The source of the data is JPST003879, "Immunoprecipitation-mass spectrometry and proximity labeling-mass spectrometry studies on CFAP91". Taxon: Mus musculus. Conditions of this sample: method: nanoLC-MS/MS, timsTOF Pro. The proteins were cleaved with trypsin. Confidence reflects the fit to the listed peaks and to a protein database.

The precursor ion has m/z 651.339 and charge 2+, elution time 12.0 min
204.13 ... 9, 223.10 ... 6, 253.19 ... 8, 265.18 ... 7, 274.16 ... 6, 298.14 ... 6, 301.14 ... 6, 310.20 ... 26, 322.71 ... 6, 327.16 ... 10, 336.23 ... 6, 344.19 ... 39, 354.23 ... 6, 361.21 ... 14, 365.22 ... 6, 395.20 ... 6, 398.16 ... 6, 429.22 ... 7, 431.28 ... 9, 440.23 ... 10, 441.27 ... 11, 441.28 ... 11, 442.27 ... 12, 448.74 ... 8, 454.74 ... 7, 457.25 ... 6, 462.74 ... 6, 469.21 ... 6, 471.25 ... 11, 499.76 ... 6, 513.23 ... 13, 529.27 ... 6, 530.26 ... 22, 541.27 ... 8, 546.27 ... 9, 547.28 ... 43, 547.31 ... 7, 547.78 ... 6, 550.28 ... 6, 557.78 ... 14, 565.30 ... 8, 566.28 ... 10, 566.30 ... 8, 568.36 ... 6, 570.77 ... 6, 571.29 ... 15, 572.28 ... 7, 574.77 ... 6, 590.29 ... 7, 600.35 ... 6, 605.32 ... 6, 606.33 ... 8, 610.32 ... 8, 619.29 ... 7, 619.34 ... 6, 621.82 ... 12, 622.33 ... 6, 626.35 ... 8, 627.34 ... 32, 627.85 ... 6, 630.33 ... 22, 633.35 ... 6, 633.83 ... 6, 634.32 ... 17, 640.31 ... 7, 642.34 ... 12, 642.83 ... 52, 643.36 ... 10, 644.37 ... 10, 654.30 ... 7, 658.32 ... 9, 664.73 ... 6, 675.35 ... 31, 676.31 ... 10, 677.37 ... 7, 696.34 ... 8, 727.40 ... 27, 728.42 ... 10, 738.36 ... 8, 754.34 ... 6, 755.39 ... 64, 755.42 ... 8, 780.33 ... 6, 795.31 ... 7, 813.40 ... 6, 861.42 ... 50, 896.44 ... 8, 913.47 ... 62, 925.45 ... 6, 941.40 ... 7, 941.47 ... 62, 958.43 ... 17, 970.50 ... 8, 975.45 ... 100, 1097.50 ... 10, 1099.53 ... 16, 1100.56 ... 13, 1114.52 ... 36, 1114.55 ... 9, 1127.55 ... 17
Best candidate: [Carbamidomethyl]-LRNWQWWR
Reliability: 0.80
Measured neutral mass: 1300.663 Da
Assigned peaks: y_3-NH3+ at 530.26; y_3+ at 547.28; y_7++ at 566.28; b_4-NH3+ at 610.32; b_4+ at 627.34; p-H2O++ at 642.34; p-NH3++ at 642.83; y_4+ at 675.35; a_5+ at 727.40; b_5-NH3+ at 738.36; b_5+ at 755.39; y_5+ at 861.42; b_6+ at 941.47; y_6-NH3+ at 958.43; y_6+ at 975.45; y_7-NH3+ at 1114.52; b_7+ at 1127.55